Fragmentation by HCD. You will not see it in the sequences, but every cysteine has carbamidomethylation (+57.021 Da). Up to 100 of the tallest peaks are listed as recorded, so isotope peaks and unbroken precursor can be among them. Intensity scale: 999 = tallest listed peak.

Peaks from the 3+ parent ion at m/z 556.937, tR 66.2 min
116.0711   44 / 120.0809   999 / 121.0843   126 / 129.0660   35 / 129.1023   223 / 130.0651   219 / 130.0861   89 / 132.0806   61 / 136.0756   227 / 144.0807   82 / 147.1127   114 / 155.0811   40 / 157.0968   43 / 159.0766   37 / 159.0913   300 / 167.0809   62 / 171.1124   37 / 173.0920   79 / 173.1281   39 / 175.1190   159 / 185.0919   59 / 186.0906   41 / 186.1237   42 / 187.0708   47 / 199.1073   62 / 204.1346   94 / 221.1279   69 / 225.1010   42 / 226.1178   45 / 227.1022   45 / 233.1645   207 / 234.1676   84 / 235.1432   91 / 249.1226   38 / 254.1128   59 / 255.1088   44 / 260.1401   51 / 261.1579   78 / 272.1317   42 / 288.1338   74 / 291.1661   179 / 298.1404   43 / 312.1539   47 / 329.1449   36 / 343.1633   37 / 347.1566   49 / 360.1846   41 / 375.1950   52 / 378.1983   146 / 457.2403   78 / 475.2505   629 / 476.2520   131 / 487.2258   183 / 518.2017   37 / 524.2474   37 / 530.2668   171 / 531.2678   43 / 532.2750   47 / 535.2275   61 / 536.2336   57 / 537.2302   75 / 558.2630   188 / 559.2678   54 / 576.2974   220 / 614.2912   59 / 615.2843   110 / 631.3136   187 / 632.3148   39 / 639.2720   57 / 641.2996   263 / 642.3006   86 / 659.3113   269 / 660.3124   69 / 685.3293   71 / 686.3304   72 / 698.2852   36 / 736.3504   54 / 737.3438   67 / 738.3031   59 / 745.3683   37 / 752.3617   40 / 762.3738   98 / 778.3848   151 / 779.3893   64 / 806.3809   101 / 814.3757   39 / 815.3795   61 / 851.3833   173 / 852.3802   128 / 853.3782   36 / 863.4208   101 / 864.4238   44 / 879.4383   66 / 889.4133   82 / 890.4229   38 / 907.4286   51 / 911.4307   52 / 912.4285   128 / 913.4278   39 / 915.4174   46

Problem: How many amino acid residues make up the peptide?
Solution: Number of residues: 16.

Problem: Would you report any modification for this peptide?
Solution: No reportable modification.

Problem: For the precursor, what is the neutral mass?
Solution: Multiplying (m/z − 1.00728) by 3 gives a neutral mass of 1667.789 Da.

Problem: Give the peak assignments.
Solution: 147.1127 = y(1), 204.1346 = y(2), 291.1661 = y(3), 378.1983 = y(4), 475.2505 = y(5), 576.2974 = y(6), 762.3738 = y(7), 863.4208 = y(8), 272.1317 = b(2), 487.2258 = b(5), 659.3113 = b(7), 806.3809 = b(8), 907.4286 = b(9), 129.1023 = y(1)-H2O, 130.0861 = y(1)-NH3, 186.1237 = y(2)-H2O, 360.1846 = y(4)-H2O, 457.2403 = y(5)-H2O, 255.1088 = b(2)-NH3, 641.2996 = b(7)-H2O, 889.4133 = b(9)-H2O, 631.3136 = a(7), 778.3848 = a(8), 129.0660 = GA internal, 155.0811 = AT-H2O internal, 157.0968 = PS-CO internal, 159.0766 = AS internal, 167.0809 = PS-H2O internal, 171.1124 = TP-CO internal, 173.0920 = AT internal, 185.0919 = PS internal, 187.0708 = DA internal, 199.1073 = TP internal, 221.1279 = TF-CO internal, 249.1226 = TF internal, 260.1401 = TW-CO internal, 288.1338 = TW internal, 329.1449 = PSSG internal, 120.0809 = immonium F, 159.0913 = immonium W, 121.0843 = immonium F 13C, 476.2520 = y(5) 13C, 632.3148 = a(7) 13C, 642.3006 = b(7)-H2O 13C, 660.3124 = b(7) 13C, 779.3893 = a(8) 13C, 864.4238 = y(8) 13C, 890.4229 = b(9)-H2O 13C

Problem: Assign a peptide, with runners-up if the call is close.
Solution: RDASGATFTWTPSSGK
Confidence: near certain

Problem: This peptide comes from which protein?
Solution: Immunoglobulin alpha-2 heavy chain (P0DOX2), residues 255 to 270 (not unique: other genes encoding it, 1).

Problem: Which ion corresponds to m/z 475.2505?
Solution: m/z 475.2505: y(5), the last 5 residues (PSSGK), charge 1+.

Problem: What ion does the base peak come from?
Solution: The m/z 120.0809 peak is immonium F, meaning the immonium ion of phenylalanine.